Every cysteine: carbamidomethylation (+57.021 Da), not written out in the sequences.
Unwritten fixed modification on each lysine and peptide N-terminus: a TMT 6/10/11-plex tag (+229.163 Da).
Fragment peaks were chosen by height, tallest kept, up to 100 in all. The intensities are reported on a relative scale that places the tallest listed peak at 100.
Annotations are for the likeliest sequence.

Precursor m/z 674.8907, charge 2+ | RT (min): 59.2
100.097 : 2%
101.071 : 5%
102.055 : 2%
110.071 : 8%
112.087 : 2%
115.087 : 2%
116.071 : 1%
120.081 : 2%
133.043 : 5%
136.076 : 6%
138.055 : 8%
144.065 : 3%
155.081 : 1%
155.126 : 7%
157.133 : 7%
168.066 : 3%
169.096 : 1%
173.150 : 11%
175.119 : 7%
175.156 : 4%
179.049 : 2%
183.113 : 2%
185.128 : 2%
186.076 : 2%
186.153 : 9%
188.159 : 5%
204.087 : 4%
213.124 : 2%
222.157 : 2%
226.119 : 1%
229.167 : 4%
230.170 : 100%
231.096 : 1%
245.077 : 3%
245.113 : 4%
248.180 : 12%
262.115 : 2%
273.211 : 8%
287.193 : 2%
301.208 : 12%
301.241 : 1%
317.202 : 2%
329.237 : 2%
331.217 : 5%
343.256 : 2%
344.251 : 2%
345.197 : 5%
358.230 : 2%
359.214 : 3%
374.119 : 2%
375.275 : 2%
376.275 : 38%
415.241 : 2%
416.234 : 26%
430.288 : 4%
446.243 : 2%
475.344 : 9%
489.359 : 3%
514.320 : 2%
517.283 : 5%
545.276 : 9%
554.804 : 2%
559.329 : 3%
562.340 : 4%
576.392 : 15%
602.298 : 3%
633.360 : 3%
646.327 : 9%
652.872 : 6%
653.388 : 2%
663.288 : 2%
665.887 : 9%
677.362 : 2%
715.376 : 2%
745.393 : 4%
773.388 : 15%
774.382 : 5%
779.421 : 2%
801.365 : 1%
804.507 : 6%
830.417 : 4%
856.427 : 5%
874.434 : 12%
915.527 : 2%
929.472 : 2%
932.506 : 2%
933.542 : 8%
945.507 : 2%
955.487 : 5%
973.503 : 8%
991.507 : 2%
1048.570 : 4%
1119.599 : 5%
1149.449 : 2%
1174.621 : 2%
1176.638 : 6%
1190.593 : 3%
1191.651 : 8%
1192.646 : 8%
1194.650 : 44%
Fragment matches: 102.06: immonium E; 230.17: cleaved tag; 273.21: a_1; 301.21: b_1; 374.12: internal-DEE; 376.28: y_1; 416.23: b_2; 475.34: y_2; 517.28: a_3; 545.28: b_3; 576.39: y_3; 665.89: parent-H2O++; 745.39: a_5; 773.39: b_5; 804.51: y_5; 856.43: b_6-H2O; 874.43: b_6; 915.53: y_6-H2O; 933.54: y_6; 945.51: a_7; 955.49: b_7-H2O; 973.50: b_7; 1048.57: y_7
First choice: ADEEVTVK, 98%
Modified residues: only the fixed ones | Molecular formula: C53[13C]8H103N11[15N]2O20 | Calculated mass: 1347.7651 Da | Mass error: +1.3 ppm | Cleavages seen: 6 of 7 | From protein: Prolactin-inducible protein homolog (PIP, F6V6R7) | Position in protein: 48-55 | Protein's organism: Equus caballus | Residues whose order the peaks leave open: E4-V5

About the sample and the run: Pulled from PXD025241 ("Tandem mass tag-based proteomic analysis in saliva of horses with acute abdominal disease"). Taxon: Equus caballus. Sample details: material: saliva; mixed conditions: acute abdominal disease and healthy horses with pooled internal standard. The proteins were cleaved with trypsin. Acquired on Q Exactive Plus.